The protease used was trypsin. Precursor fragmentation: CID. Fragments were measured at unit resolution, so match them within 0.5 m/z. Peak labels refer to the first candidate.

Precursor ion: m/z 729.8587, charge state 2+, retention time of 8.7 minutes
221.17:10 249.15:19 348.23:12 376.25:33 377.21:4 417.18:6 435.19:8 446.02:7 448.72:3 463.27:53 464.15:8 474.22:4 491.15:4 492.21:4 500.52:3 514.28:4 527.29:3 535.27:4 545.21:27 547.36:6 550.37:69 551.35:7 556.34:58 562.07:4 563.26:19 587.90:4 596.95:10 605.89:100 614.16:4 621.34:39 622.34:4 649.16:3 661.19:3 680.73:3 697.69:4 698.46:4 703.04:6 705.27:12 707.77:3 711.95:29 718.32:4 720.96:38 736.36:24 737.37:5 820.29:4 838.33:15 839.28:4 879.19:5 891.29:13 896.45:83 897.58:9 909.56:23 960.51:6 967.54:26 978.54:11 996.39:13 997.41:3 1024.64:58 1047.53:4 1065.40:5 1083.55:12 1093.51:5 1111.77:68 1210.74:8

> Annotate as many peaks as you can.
{"221.17": "a2", "249.15": "b2", "348.23": "b3", "376.25": "y1", "377.21": "y1 M+1", "417.18": "b4-H2O", "435.19": "b4", "448.72": "y6^2", "463.27": "y2", "464.15": "y2 M+1", "474.22": "b5-H2O", "535.27": "a6", "545.21": "b6-H2O", "550.37": "y3", "551.35": "y3 M+1", "556.34": "y9^2", "563.26": "b6", "596.95": "y10-H2O^2", "605.89": "y10^2", "621.34": "y4", "622.34": "y4 M+1", "705.27": "b7-H2O", "718.32": "y5-H2O", "720.96": "prec-H2O^2", "736.36": "y5", "737.37": "y5 M+1", "820.29": "b8-H2O", "838.33": "b8", "839.28": "b8 M+1", "891.29": "b9-H2O", "896.45": "y6", "897.58": "y6 M+1", "909.56": "b9", "967.54": "y7", "978.54": "b10-H2O", "996.39": "b10", "997.41": "b10 M+1", "1024.64": "y8", "1065.40": "b11-H2O", "1083.55": "b11", "1093.51": "y9-H2O", "1111.77": "y9", "1210.74": "y10"}

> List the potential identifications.
TFVSGAC[+57.0215]DASSK[+229.1629] - 0.99

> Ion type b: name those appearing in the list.
b2, b3, b4, b6, b8, b9, b10 and b11.

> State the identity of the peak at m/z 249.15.
At m/z 249.15 the ion is b2, which denotes the first 2 residues (TF), charge 1+.